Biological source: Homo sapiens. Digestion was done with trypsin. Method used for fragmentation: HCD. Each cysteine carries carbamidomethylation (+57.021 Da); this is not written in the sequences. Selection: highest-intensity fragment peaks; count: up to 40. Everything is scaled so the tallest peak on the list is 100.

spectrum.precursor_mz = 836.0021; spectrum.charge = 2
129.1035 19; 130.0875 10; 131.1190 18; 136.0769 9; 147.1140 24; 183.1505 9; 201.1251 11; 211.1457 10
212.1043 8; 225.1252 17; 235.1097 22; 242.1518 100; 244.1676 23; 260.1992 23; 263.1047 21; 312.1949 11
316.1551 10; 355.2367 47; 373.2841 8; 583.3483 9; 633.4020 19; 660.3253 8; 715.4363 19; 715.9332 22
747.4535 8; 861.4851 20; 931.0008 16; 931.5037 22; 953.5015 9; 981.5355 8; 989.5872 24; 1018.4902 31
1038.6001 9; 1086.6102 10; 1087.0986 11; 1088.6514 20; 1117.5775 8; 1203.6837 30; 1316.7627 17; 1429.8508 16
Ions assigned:
y1	147.1140
y2	260.1992
y3	373.2841
y5	633.4020
y6	747.4535
y7	861.4851
y8	989.5872
y9	1088.6514
y10	1203.6837
y11	1316.7627
y12	1429.8508
y12^2	715.4363
b2	242.1518
b3	355.2367
b5	583.3483
b9	1038.6001
y1-18	129.1035
y1-17	130.0875
b2-17	225.1252
int NP	212.1043
immonium Y	136.0769
y12^2 13C	715.9332
Proposed peptide: LQLLDVKNNPYLIK, 99%
Calculated mass: 1669.9767 Da | Mass error: +7.7 ppm | Backbone bonds with an ion: 11 of 13 | Protein match: Protein VAC14 homolog (VAC14, Q08AM6) | Residues: 682-695 | Observed mass: 1669.990 Da | Residues whose order the peaks leave open: L1-Q2, P10-Y11